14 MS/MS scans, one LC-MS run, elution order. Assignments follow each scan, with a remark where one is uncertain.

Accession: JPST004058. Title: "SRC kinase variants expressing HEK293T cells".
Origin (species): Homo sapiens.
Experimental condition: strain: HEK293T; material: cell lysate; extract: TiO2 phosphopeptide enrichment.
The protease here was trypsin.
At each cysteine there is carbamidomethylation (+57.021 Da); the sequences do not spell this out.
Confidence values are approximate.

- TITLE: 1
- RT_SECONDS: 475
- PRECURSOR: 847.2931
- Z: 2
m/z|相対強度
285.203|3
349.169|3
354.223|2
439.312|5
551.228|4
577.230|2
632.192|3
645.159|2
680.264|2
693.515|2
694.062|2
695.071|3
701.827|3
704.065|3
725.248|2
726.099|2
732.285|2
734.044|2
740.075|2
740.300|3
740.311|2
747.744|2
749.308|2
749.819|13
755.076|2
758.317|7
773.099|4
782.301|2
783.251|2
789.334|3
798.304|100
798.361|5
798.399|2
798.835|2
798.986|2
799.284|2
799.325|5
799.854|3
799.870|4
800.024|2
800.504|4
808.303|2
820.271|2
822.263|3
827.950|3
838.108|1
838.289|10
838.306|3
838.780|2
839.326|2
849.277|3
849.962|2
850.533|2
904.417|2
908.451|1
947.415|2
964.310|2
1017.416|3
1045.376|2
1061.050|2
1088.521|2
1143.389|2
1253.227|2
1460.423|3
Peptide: RKS(+79.97)LS(+79.97)DS(+79.97)ESDDSK
Match confidence: 0.80
Other contenders: another sequence or form [0.20]
Fragment assignments: 798.30 p-H3PO4²⁺; 838.29 p-H2O²⁺; 551.23 y5; 1460.42 b11; 285.20 b2; 349.17 y3; 725.25 b12-H3PO4²⁺; 732.29 b5; 749.31 y7-H3PO4; 680.26 y6; 1045.38 b8-H3PO4; 354.22 b3-H3PO4; 838.78 p-NH3²⁺

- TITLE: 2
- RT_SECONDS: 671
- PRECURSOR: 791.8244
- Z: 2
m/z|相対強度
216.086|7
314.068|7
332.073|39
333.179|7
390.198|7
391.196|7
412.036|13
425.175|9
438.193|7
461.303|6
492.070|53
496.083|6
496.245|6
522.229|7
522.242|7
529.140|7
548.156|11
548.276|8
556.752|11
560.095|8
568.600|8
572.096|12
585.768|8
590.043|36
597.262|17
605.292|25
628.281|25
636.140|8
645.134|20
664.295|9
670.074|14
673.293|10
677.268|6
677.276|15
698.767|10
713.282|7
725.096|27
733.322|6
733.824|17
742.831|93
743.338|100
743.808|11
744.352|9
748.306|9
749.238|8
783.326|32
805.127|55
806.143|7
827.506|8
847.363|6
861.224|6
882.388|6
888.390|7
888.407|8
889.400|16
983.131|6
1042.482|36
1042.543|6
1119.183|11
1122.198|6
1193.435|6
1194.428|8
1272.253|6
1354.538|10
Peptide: SAASGS(+79.97)PGPGEGSAGGEK
Match confidence: 0.60
Other contenders: SAAS(+79.97)GSPGPGEGSAGGEK [0.25]; another sequence or form [0.15]
Fragment assignments (top candidate): 743.34 p-H3PO4²⁺+i; 742.83 p-H3PO4²⁺; 1042.48 y12; 605.29 y7; 628.28 y15-H3PO4²⁺; 597.26 b8-H3PO4; 748.31 y17²⁺; 548.28 y6; 888.41 y10; 333.18 y3; 390.20 y4; 677.27 y15²⁺; 1193.44 b14

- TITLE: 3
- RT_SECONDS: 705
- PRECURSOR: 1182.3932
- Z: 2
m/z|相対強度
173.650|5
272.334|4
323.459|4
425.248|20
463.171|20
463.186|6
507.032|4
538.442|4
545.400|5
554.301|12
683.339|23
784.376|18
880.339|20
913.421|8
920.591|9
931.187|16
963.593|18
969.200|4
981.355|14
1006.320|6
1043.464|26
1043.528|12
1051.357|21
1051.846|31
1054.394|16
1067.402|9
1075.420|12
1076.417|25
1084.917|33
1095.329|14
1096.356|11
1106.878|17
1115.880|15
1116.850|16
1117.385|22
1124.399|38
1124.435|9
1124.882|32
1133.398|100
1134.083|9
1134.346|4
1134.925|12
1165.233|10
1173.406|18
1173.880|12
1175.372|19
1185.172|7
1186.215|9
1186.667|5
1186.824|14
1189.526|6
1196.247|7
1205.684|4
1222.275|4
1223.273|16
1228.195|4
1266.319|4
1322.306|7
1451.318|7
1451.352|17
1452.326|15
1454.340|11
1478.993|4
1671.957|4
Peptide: KPAQEETEETS(+79.97)S(+79.97)QES(+79.97)AEED
Match confidence: 0.45
Other contenders: KPAQEETEET(+79.97)SS(+79.97)QES(+79.97)AEED [0.20]; KPAQEETEET(+79.97)S(+79.97)SQES(+79.97)AEED [0.15]; KPAQEETEET(+79.97)S(+79.97)S(+79.97)QESAEED [0.15]
Fragment assignments (top candidate): 1133.40 p-H3PO4²⁺; 683.34 b6; 1051.36 b17²⁺; 463.17 y4; 425.25 b4; 784.38 b7; 1173.41 p-H2O²⁺; 1451.35 y11; 1106.88 b18-H2O²⁺; 1115.88 b18²⁺; 554.30 b5; 1173.88 p-NH3²⁺; 913.42 b8; 1322.31 y10

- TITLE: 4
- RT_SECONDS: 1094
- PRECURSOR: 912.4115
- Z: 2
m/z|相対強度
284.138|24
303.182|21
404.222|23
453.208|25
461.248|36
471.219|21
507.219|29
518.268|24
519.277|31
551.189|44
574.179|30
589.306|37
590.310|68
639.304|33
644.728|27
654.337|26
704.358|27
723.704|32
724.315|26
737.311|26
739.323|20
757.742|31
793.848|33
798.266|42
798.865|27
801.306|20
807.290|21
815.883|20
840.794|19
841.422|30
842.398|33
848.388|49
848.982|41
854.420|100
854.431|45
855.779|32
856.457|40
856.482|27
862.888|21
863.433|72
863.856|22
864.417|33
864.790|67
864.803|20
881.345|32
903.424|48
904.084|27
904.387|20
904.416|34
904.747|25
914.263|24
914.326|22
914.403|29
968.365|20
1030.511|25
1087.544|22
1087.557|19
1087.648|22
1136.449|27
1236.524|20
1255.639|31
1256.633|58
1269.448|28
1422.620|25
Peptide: AGTATS(+79.97)PAGSSPAVAGGTQR
Match confidence: 0.75
Other contenders: AGTAT(+79.97)SPAGSSPAVAGGTQR [0.20]
Fragment assignments (top candidate): 863.43 p-H3PO4²⁺; 848.39 y18²⁺; 903.42 p-H2O²⁺; 551.19 b6-H2O; 856.46 y9; 589.31 y6; 461.25 y4; 639.30 b8-H3PO4; 881.35 b10; 1255.64 y14; 1136.45 b13; 1422.62 y15; 1030.51 y11; 518.27 y5; 404.22 y3; 1087.54 y12; 303.18 y2; 471.22 b6-H3PO4; 968.37 b11

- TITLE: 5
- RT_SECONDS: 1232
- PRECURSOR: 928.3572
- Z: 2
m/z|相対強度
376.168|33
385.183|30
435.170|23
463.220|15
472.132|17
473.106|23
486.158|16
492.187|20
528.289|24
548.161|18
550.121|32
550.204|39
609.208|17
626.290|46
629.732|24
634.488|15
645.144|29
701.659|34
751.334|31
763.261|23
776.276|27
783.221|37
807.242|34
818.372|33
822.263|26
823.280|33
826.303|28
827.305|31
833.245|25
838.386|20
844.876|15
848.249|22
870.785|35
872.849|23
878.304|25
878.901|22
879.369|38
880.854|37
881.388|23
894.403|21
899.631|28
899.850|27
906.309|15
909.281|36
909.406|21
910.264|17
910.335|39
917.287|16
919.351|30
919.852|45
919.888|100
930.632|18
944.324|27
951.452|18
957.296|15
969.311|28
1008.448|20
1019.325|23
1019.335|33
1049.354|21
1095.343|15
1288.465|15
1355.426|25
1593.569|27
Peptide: GFGNDGGY(+79.97)GGGGPGYSGGSR
Match confidence: 0.55
Other contenders: another sequence or form [0.45]
Fragment assignments: 626.29 y6; 919.85 p-NH3²⁺; 879.37 p-H3PO4²⁺; 376.17 b4; 919.35 p-H2O²⁺; 826.30 y18²⁺; 899.85 y19²⁺; 473.11 int DGGY(+79.97); 1019.33 b11; 848.25 b8; 894.40 y10; 1008.45 y12; 463.22 y5

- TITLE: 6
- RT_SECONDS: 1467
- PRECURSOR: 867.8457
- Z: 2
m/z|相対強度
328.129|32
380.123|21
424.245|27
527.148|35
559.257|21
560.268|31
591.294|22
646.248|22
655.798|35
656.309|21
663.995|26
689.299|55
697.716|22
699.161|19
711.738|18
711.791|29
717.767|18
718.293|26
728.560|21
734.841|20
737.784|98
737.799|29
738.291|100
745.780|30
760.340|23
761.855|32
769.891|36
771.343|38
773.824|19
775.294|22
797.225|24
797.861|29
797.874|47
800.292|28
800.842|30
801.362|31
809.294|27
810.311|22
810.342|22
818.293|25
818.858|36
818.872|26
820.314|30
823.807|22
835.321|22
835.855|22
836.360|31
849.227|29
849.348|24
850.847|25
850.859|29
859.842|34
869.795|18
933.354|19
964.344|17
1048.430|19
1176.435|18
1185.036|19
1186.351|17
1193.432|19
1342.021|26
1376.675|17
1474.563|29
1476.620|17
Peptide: unassigned

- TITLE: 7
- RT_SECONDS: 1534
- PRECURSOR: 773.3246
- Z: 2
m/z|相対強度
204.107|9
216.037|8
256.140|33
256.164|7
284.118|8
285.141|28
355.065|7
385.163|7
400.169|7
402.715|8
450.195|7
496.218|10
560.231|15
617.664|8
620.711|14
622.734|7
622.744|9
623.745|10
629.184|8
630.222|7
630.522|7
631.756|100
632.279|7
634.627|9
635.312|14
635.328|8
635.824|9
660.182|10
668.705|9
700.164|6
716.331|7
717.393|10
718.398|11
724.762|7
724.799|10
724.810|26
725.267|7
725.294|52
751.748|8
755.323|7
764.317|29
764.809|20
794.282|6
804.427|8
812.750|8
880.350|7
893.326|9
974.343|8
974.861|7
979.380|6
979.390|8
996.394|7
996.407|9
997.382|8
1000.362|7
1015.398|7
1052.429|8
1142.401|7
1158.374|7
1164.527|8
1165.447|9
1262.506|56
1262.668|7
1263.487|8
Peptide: PWPDATY(+79.97)GTGSASR
Match confidence: 0.75
Other contenders: another sequence or form [0.25]
Fragment assignments: 631.76 y12²⁺; 1262.51 y12; 764.32 p-H2O²⁺; 764.81 p-NH3²⁺; 635.31 y7; 496.22 b4; 724.80 y13²⁺; 1165.45 y11; 893.33 b7-H2O; 979.39 y9

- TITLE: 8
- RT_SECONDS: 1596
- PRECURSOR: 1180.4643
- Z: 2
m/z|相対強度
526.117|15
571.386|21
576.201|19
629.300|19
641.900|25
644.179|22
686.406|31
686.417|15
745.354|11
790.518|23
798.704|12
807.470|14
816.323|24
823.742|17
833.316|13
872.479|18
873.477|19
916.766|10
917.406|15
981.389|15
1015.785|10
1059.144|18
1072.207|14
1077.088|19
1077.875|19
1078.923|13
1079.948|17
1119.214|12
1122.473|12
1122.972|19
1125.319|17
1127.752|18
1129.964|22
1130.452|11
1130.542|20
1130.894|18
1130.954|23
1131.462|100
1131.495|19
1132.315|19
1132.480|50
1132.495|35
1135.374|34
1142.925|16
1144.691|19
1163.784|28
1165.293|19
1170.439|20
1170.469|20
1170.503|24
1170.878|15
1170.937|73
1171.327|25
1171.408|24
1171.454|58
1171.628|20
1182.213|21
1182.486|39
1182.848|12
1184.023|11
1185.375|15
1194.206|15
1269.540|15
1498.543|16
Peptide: SKDEEEDEES(+79.97)DDADDTPILK
Match confidence: 0.55
Other contenders: S(+79.97)KDEEEDEESDDADDTPILK [0.15]; another sequence or form [0.30]
Fragment assignments (top candidate): 1131.46 p-H3PO4²⁺; 1171.45 p-H2O²⁺; 686.41 y6; 571.39 y5; 873.48 y8+i; 872.48 y8; 1269.54 y11; 833.32 b7

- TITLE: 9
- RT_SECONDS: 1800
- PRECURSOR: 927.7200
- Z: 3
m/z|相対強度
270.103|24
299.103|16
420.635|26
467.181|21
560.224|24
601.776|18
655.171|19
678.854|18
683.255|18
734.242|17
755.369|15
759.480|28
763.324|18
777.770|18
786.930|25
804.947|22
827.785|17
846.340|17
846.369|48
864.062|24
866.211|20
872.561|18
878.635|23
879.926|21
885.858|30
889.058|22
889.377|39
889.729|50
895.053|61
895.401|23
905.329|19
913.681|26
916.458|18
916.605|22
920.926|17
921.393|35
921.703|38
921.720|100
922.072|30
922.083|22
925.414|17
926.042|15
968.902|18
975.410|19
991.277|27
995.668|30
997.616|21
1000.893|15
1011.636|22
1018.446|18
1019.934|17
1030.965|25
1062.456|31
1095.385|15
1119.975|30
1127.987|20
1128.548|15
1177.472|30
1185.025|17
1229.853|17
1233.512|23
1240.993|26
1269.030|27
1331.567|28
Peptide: not identified

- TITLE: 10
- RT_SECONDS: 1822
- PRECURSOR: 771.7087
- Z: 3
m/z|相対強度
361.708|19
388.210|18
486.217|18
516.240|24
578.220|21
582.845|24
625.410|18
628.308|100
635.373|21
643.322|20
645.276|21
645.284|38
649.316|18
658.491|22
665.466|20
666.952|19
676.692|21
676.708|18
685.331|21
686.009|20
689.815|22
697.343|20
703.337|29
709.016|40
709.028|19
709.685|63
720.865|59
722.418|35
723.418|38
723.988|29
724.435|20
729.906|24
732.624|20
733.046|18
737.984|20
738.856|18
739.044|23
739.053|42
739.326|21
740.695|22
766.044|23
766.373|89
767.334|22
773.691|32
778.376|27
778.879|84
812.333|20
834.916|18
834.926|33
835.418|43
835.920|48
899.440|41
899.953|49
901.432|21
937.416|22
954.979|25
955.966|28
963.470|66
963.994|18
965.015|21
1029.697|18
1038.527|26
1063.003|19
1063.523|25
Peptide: STAQQELDGKPAS(+79.97)PTPVIVASH
Match confidence: 0.60
Other contenders: STAQQELDGKPASPT(+79.97)PVIVASH [0.30]
Fragment assignments (top candidate): 628.31 y12²⁺; 963.47 y18²⁺; 720.87 y14²⁺; 739.05 p-H3PO4³⁺; 899.44 y17²⁺; 709.02 y20³⁺; 645.28 b6; 722.42 y7; 834.93 y16²⁺; 778.38 y15²⁺; 516.24 b5; 685.33 y19³⁺; 1063.00 y20²⁺; 361.71 y7²⁺; 486.22 int QELD

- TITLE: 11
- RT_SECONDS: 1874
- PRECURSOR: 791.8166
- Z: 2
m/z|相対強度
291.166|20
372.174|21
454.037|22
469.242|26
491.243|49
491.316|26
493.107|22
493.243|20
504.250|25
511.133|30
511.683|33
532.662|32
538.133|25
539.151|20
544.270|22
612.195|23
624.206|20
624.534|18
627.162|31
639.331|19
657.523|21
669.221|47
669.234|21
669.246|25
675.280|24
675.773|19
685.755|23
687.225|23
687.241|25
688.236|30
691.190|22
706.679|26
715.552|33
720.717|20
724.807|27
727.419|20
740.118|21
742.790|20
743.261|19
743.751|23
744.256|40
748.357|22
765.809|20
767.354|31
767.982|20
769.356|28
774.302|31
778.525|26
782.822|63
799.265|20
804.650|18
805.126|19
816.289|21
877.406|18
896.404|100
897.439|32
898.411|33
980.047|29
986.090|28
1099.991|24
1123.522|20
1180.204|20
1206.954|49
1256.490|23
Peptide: EY(+79.97)SNIEEFAEGSK
Match confidence: 0.35
Other contenders: EYS(+79.97)NIEEFAEGSK [0.15]; another sequence or form [0.50]
Fragment assignments (top candidate): 896.40 y8; 782.82 p-H2O²⁺; 491.24 y5; 767.35 y7; 687.24 b5; 372.17 int IEE; 669.23 b5-H2O; 816.29 b6; 799.27 b6-NH3; 1123.52 y10; 291.17 y3

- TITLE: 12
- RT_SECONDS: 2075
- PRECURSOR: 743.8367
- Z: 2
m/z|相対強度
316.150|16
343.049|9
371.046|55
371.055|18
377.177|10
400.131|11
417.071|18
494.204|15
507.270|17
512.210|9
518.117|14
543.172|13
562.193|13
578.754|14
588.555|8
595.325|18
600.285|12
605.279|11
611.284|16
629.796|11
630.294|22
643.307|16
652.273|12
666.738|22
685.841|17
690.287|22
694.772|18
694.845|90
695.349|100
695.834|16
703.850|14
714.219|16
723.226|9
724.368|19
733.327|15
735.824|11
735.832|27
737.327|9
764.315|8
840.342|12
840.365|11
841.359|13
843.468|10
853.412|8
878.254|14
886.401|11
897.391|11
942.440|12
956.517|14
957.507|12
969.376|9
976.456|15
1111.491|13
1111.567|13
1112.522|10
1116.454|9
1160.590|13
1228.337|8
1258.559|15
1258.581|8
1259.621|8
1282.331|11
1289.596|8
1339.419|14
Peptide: PMFGNSEIVS(+79.97)PTK
Match confidence: 0.65
Other contenders: PMFGNSEIVSPT(+79.97)K [0.25]
Fragment assignments (top candidate): 724.37 y6; 507.27 y10-H3PO4²⁺; 611.28 y5; 494.20 y4-H2O; 956.52 y9-H3PO4; 629.80 y11²⁺; 512.21 y4; 853.41 y7; 1258.58 y11

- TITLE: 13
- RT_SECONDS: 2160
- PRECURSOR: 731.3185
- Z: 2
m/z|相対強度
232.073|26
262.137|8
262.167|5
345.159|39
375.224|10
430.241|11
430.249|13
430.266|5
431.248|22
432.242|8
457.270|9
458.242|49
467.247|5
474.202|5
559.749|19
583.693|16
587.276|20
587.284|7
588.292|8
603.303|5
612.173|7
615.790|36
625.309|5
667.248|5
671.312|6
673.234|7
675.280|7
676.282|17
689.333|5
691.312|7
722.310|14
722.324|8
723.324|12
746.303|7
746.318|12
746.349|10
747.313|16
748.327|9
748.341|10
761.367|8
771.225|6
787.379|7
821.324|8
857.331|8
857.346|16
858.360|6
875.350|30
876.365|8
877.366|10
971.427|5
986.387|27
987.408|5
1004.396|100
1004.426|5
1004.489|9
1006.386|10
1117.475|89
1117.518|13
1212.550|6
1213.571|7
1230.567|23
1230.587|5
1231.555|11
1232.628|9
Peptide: CALIEEAY(+79.97)GLDK
Match confidence: 0.99
Stretches of unproven order: C1-A2, D11-K12
Fragment assignments: 1004.40 y8; 1117.48 y9; 458.24 b4; 345.16 b3; 615.79 y10²⁺; 875.35 y7; 986.39 y8-H2O; 232.07 b2; 1230.57 y10; 857.35 y7-H2O; 722.31 p-H2O²⁺; 430.25 a4; 746.32 y6; 375.22 y3; 262.14 y2; 432.24 y4; 675.28 y5; 587.28 b5; 787.38 b7; 1212.55 y10-H2O

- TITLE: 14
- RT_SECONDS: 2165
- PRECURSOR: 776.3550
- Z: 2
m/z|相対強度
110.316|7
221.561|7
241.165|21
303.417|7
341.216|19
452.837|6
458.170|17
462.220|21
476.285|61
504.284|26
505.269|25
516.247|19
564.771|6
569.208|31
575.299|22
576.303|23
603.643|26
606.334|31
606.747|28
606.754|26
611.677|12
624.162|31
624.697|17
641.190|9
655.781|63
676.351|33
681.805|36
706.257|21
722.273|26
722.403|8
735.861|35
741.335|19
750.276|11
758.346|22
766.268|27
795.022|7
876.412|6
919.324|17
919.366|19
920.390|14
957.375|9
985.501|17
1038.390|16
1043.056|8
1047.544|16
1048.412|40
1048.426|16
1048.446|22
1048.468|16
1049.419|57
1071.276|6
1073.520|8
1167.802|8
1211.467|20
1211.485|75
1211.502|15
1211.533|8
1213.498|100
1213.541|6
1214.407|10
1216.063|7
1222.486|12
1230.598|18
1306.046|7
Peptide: AGLVYEY(+79.97)TLGEEK
Match confidence: 0.99
Stretches of unproven order: A1-L3, G10-K13
Fragment assignments: 1211.49 y9; 655.78 y10²⁺; 476.29 a5; 676.35 y6; 504.28 b5; 505.27 int LVYE; 575.30 y5; 462.22 y4; 341.22 b4; 919.37 y7; 458.17 int Y(+79.97)TL; 1048.43 y8